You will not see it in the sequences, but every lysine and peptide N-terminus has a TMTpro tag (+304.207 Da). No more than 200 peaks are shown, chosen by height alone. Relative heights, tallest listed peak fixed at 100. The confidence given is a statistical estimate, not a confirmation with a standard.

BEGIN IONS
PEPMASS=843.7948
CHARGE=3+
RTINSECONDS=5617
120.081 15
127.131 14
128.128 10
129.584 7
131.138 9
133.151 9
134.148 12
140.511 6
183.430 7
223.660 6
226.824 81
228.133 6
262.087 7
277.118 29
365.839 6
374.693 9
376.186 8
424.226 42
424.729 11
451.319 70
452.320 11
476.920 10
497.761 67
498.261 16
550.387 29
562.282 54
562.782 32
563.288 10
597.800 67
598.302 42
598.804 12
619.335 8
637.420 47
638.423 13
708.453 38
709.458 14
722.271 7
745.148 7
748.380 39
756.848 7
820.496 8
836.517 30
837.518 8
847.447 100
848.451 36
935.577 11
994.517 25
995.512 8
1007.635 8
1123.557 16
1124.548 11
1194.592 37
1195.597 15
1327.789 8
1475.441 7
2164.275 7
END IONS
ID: AQDEVFEALESAVQASVK
Confidence in the match: secure
Chemical formula: C99[13C]14H183N23[15N]4O37
Organism: Bdellovibrio bacteriovorus
Annotation:
immonium F: 120.081
reporter ion: 127.131
reporter ion: 128.128
reporter ion: 131.138
reporter ion: 133.151
reporter ion: 134.148
int VQ: 228.133
int FE: 277.118
int EVF: 376.186
y1: 451.319
y1 iso1: 452.320
y2: 550.387
b3: 619.335
y3: 637.420
y3 iso1: 638.423
y4: 708.453
y4 iso1: 709.458
b4: 748.380
y5: 836.517
y5 iso1: 837.518
b5: 847.447
b5 iso1: 848.451
y6: 935.577
b6: 994.517
b6 iso1: 995.512
b7: 1123.557
b8: 1194.592
b8 iso1: 1195.597

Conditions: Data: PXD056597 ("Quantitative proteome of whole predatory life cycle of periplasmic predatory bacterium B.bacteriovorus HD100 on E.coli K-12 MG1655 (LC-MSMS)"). Sample: Bdellovibrio bacteriovorus HD100. Experimental condition: strain: HD100 and K-12 MG1655; material: cell pellet; genotype: wild type; medium: Ca/HEPES buffer. Proteins were digested with trypsin. Mass spectrometer: Orbitrap Fusion Lumos.